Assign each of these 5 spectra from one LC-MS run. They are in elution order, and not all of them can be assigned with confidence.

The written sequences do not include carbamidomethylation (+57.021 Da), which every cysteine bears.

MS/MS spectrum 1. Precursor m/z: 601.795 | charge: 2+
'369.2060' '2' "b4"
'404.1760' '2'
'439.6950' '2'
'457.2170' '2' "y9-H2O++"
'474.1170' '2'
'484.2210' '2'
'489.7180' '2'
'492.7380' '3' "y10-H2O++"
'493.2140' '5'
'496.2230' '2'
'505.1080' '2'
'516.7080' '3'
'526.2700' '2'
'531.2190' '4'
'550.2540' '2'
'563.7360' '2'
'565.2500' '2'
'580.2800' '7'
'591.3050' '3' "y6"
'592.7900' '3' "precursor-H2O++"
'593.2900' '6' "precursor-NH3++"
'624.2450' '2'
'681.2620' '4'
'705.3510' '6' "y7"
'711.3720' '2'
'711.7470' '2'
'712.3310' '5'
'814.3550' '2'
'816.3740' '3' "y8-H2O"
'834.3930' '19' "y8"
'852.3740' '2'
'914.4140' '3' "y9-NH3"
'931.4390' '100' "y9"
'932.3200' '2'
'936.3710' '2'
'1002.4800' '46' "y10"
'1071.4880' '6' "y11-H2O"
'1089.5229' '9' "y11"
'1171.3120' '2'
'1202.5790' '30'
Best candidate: ISAPENSVNGSK 99%

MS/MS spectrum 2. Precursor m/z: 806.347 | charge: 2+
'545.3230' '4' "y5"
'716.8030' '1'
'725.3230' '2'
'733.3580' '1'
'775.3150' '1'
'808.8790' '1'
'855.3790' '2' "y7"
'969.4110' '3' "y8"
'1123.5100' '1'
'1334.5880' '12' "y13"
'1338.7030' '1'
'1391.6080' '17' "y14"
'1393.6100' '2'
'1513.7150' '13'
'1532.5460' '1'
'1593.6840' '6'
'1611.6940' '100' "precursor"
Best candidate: YGGPGGPGNET(ph)PTISK 80% / other 20%

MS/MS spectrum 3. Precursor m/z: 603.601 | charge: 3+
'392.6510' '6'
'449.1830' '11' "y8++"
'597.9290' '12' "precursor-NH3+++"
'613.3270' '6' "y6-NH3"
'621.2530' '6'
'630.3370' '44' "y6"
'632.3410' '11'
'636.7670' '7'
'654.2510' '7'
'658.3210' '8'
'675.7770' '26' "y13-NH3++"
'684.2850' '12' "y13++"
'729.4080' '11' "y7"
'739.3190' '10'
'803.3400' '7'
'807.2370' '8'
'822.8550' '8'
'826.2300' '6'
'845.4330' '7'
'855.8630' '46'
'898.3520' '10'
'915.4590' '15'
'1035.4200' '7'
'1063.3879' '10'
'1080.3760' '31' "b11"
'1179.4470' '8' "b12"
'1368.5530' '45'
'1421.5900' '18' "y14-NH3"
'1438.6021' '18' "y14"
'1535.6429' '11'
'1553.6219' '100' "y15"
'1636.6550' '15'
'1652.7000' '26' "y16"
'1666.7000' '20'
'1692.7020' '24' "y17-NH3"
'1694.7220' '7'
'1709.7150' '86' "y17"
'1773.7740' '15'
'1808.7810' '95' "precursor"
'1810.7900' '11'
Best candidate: VGVDAPSSQADVPGTVEK plus an iron(III) ion in place of three protons (+52.911 Da), site not determined 40% / other 60%

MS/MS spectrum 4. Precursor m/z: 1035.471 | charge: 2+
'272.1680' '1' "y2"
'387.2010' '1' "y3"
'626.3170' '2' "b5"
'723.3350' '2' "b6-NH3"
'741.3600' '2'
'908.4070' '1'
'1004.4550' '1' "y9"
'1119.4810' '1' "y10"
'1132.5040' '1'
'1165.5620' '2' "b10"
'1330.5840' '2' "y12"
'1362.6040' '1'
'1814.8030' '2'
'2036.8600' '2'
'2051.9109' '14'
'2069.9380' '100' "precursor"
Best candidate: QQLQQNPNDVGMAMQDPR 90%

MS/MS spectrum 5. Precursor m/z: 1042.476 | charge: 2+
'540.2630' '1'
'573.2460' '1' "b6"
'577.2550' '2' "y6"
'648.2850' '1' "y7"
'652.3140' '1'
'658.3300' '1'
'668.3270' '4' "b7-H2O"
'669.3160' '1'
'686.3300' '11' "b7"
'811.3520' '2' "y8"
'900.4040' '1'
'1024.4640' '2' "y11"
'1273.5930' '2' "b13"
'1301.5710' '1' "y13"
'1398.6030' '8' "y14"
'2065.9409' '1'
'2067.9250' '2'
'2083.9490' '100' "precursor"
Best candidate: GAVDETLPNYGGVYAGN(deam)GSNK 70% / GAVDETLPNYGGVYAGNGSN(deam)K 15% / other 15%

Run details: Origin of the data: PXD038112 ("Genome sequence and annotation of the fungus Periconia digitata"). The sample comes from Periconia digitata. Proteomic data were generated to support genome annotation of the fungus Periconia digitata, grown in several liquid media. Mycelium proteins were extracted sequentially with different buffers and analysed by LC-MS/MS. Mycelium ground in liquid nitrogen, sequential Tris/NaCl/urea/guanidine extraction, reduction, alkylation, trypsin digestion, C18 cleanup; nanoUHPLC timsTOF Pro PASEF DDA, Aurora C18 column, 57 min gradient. Conditions of this sample: strain: Y3 (CNCM I-4278); material: mycelium. Protein cleavage by trypsin. Spectra from timsTOF Pro.